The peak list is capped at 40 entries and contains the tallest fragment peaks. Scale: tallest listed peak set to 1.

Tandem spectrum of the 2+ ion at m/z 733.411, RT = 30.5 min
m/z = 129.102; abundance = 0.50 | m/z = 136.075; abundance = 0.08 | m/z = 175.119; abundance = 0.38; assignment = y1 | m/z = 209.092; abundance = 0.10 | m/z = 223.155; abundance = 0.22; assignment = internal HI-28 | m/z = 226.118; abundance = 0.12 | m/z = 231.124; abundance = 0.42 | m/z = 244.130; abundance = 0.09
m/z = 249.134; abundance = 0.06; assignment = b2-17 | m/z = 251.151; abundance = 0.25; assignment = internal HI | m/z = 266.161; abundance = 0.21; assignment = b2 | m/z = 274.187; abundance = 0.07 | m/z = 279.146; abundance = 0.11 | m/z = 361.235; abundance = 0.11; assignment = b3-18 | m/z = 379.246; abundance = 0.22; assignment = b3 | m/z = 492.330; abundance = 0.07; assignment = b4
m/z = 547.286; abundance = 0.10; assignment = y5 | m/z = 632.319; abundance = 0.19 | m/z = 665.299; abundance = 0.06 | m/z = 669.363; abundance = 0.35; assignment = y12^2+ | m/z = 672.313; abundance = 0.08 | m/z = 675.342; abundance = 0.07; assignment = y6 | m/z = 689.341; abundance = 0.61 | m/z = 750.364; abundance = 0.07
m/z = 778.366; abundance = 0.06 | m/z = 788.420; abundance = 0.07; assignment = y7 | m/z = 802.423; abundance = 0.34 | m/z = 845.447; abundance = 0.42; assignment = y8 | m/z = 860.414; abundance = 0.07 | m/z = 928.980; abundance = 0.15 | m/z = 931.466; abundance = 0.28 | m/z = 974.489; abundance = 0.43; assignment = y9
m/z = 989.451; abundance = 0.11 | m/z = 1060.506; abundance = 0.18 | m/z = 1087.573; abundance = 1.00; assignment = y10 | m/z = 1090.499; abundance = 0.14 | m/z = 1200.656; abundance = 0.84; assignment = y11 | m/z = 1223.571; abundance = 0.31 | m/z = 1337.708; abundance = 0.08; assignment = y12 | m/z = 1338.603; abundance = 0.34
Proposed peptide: KHIIEGLQGSLDR - 99%
Modified residues: none; Monoisotopic mass: 1464.8049 Da; Bond coverage: 9 of 12; Protein's organism: Mus musculus
Likely interfering peptide: KDYEEIGPSIC[Carbamidomethyl]R/2 at m/z 733.85, with 244.130 is b2, 632.319 is y5, 689.341 is y6, 778.366 is b6, 802.423 is y7, 931.466 is y8, 1060.506 is y9, 1223.571 is y10, 1338.603 is y11

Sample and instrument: The analysed material came from Mus musculus. Conditions of this sample: strain: C57; material: sensorimotor cortex homogenate; treatment: alpha-synuclein preformed fibrils; time: 3 months post-injection; extract: phosphopeptide enrichment (PolyMAC). The protease used was trypsin. Measured on Orbitrap Fusion Lumos (HCD).